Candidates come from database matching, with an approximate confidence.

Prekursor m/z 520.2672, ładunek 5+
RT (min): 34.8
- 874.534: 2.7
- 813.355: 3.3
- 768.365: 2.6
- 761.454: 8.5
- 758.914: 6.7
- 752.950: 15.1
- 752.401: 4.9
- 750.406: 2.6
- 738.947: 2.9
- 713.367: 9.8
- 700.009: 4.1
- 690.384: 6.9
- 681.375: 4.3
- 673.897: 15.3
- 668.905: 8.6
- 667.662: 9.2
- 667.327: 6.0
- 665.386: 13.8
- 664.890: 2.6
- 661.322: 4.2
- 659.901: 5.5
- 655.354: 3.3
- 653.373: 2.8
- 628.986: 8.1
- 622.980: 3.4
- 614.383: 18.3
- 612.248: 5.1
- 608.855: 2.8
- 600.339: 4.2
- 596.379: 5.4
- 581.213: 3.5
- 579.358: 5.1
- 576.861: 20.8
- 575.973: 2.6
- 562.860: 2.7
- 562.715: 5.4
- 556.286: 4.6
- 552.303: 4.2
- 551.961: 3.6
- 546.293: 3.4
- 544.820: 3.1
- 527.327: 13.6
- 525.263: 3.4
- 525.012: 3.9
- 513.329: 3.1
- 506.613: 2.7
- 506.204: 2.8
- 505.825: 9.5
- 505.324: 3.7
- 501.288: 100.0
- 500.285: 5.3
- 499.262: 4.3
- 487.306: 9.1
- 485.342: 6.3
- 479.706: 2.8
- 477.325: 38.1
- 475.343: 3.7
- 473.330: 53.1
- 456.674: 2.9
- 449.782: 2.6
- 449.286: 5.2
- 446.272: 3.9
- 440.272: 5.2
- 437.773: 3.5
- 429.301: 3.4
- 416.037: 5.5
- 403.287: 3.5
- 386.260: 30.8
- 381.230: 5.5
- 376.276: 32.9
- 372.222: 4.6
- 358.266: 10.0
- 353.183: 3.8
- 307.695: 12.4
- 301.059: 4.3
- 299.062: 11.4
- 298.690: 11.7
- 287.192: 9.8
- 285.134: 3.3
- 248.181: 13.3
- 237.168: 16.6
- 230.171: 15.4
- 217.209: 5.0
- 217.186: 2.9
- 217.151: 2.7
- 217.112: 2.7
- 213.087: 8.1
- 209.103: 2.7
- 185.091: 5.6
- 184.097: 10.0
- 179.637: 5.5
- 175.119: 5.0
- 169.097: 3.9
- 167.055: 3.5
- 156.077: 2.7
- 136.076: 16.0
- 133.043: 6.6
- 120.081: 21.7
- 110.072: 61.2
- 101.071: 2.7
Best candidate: (tmt)-GVDPDC(cam)AHHYQDVLFHTK(tmt), 99%
Share of listed intensity explained: 57%
Cleavages seen: 16 of 17
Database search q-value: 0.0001
Assigned peaks:
m/z 376.276: y(1)
m/z 477.325: y(2)
m/z 614.383: y(3)
m/z 307.695: y(3)²⁺
m/z 761.454: y(4)
m/z 381.230: y(4)²⁺
m/z 874.534: y(5)
m/z 437.773: y(5)²⁺
m/z 487.306: y(6)²⁺
m/z 544.820: y(7)²⁺
m/z 608.855: y(8)²⁺
m/z 690.384: y(9)²⁺
m/z 758.914: y(10)²⁺
m/z 551.961: y(11)³⁺
m/z 628.986: y(13)³⁺
m/z 667.327: y(14)³⁺
m/z 287.192: b(1)
m/z 386.260: b(2)
m/z 501.288: b(3)
m/z 713.367: b(5)
m/z 596.379: y(3)-H2O
m/z 298.690: y(3)-H2O²⁺
m/z 372.222: y(4)-H2O²⁺
m/z 600.339: y(8)-NH3²⁺
m/z 681.375: y(9)-H2O²⁺
m/z 750.406: y(10)-NH3²⁺
m/z 358.266: a(2)
m/z 185.091: internal DP-CO
m/z 209.103: internal AH
m/z 213.087: internal DP
m/z 285.134: internal FH
m/z 581.213: internal PDC(cam)AH
m/z 101.071: Imm-Q
m/z 110.072: Imm-H
m/z 120.081: Imm-F
m/z 133.043: Imm-C(cam)
m/z 136.076: Imm-Y
m/z 230.171: tag ion
m/z 667.662: y(14)³⁺ isotope

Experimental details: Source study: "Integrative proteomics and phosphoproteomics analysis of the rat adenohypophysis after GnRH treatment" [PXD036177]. Species sampled: Rattus norvegicus. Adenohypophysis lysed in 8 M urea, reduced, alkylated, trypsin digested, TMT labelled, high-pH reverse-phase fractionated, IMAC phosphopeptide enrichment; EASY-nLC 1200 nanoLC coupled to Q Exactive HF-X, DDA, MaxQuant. Recorded for this sample: material: adenohypophysis; multiplexed conditions: negative control and GnRH (gonadorelin) treated. Proteins were cut into peptides with trypsin. Peptide fragmentation: HCD.